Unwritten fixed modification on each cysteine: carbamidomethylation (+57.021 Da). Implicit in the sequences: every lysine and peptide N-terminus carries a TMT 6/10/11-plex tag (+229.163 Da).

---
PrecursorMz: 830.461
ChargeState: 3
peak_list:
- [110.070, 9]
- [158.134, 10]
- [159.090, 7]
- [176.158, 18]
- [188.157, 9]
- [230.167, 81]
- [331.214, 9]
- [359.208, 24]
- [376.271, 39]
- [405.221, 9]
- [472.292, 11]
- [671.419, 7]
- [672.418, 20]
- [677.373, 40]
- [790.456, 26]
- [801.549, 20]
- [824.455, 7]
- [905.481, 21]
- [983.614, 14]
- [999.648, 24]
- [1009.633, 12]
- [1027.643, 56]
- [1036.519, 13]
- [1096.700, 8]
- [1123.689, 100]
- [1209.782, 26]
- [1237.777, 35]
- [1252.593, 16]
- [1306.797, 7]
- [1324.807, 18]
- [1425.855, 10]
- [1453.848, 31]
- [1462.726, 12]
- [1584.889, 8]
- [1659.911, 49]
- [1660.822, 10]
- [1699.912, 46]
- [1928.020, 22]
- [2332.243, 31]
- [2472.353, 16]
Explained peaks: whole tag at 230.167; b5 at 1027.643; b11 at 1699.912; y3 at 677.373; y1 at 376.271; b7 at 1237.777; b9 at 1453.848; y4 at 790.456; a7 at 1209.782; a5 at 999.648; b1 at 359.208; b13 at 1928.020; y5 at 905.481; a3 at 801.549; b8 at 1324.807; y8 at 1252.593; y6 at 1036.519; y10 at 1462.726; b5-H2O at 1009.633; b2 at 472.292; a9 at 1425.855; y12 at 1660.822; a1 at 331.214; b10 at 1584.889; parent-H2O+++ at 824.455; b8-H2O at 1306.797; Imm-W at 159.090
Sequence: ELKPTPLSEMDIDWK [confident]
Modifications: only the fixed ones; Monoisotopic mass: 2488.3856 Da; Matched intensity: 68%; Bonds covered: 12 of 14; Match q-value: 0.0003; Taxon: Nematostella vectensis; Precursor neutral mass: 2488.361 Da

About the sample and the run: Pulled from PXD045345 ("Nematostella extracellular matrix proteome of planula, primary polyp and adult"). Taxon: Nematostella vectensis. The study defines the extracellular matrix proteome (matrisome) of the sea anemone Nematostella vectensis and how it changes across life stages. Decellularized mesoglea from planula larvae (3 dpf), primary polyps (10 dpf) and adults was analysed in biological triplicates by TMT9plex quantitative proteomics with high pH fractionation. Sample conditions: material: decellularized mesoglea (extracellular matrix). Digestion protease: trypsin. Instrument of acquisition: Q Exactive.